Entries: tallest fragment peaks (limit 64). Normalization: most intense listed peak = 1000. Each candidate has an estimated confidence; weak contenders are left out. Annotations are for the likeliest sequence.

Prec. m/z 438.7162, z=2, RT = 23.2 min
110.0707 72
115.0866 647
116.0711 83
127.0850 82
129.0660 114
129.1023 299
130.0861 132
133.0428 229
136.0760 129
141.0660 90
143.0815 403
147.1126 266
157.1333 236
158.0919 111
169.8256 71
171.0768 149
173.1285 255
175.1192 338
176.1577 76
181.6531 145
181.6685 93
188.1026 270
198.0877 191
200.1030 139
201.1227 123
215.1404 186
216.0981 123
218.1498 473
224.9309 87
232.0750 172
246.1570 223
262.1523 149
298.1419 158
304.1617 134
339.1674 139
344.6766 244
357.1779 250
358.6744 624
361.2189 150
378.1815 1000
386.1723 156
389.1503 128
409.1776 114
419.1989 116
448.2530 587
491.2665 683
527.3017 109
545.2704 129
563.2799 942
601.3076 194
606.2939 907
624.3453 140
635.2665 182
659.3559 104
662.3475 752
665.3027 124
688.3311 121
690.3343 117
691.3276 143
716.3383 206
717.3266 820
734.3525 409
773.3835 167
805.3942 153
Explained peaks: 147.1126: y1 +K | 218.1498: y2 +A | 378.1815: y3 +C[Carbamidomethyl] | 491.2665: y4 +L | 606.2939: y5 +D | 734.3525: y6 +Q | 805.3942: y7 +A | 143.0815: b2 +AA | 386.1723: b4 +QD | 129.1023: y1-H2O | 130.0861: y1-NH3 | 201.1227: y2-NH3 | 716.3383: y6-H2O | 717.3266: y6-NH3 | 358.6744: y6-H2O++ | 115.0866: a2 | 200.1030: int(AQ) | 232.0750: int(C[Carbamidomethyl]A) | 357.1779: int(QDL) | 389.1503: int(DLC[Carbamidomethyl]) | 133.0428: immonium C(cam)
Assignment: AAQDLC[Carbamidomethyl]AK 0.99
Mods: carbamidomethylation on C6
Formula: C35H61N11O13S
Monoisotopic mass: 875.4171 Da
Backbone bonds with an ion: 7 of 7
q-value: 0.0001
Organism: Mycobacterium tuberculosis
Observed mass: 875.418 Da

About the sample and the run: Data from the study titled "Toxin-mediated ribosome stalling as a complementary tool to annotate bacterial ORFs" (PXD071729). Sample origin: Mycobacterium tuberculosis H37Rv. Protease: trypsin. Instrument for these spectra: Orbitrap Eclipse.